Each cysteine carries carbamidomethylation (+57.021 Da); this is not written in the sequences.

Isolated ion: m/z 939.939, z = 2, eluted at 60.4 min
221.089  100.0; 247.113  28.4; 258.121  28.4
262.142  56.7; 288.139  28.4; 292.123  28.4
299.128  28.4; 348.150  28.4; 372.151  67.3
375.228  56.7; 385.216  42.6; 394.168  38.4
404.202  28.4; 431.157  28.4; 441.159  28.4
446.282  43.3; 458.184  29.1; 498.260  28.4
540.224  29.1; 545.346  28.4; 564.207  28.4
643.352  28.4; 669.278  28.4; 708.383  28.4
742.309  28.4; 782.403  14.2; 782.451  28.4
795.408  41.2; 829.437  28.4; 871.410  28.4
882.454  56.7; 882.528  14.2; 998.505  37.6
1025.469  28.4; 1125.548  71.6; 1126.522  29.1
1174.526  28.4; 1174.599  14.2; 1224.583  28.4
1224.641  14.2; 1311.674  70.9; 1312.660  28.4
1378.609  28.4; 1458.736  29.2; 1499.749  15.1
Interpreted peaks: [(262.142, "y2"), (375.228, "y3"), (708.383, "y6"), (882.454, "y8"), (1125.548, "y10"), (1224.641, "y11"), (1311.674, "y12"), (1458.736, "y13"), (221.089, "b2")]
Sequences that fit:
1. GYAEFSVDQSSYVALDK (highly likely, 90%)
PTMs: none
Theoretical neutral mass: 1877.8683 Da
Backbone bonds with an ion: 9 of 16
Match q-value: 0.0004
Protein match: Fibrinogen alpha chain (A0A8K9UN39)
Taxon: Oncorhynchus mykiss
Precursor neutral mass: 1877.863 Da

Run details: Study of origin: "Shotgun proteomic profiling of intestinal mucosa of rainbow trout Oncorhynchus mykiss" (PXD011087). The sample was sourced from Oncorhynchus mykiss. Recorded for this sample: material: posterior intestinal mucosa; treatment: mock exposure (sterile tryptic soya broth); time: 3 days post exposure; extract: FASP tryptic digest. Protein cleavage by trypsin. The instrument used was TripleTOF 5600.